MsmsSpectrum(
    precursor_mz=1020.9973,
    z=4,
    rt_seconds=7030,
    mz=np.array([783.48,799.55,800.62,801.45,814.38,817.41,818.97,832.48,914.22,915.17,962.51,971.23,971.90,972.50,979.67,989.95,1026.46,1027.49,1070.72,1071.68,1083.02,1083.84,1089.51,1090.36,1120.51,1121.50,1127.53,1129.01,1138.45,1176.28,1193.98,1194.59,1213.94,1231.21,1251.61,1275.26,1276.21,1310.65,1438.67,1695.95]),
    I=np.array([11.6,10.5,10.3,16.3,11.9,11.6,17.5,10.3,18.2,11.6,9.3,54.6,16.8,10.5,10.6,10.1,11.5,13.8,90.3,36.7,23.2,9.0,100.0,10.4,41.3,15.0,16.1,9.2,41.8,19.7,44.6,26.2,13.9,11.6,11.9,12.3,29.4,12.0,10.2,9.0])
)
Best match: IDTINLFPATLFDAYM(ox)VAQNPGEWMLSC(cam)QNLNHLK
Reliability: 85%
Runners-up: none
Intensity explained: 36%; Bonds covered: 9 of 34; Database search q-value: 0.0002; Source protein: Ceruloplasmin (CP, P00450)
Peak identities:
- 1026.46: y8
- 1070.72: y18(2+)
- 1120.51: y19(2+) +V
- 1193.98: y20(2+) +M(ox)
- 1275.26: y21(2+) +Y
- 1310.65: y22(2+) +A
- 1213.94: y31(3+)
- 1251.61: y32(3+) +I
- 817.41: b7
- 1695.95: b15
- 971.90: b17(2+) +M(ox)V
- 799.55: b7-H2O
- 962.51: b17-H2O(2+)
- 914.22: y15(2+) or b8

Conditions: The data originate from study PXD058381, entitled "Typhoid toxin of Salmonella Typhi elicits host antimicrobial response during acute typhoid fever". The material is from Homo sapiens. Experimental condition: material: blood plasma, immunodepleted of 14 abundant proteins. The protease used was trypsin. Instrument: LTQ Orbitrap Elite, CID. The fragment scans are low resolution (about ±0.5 m/z).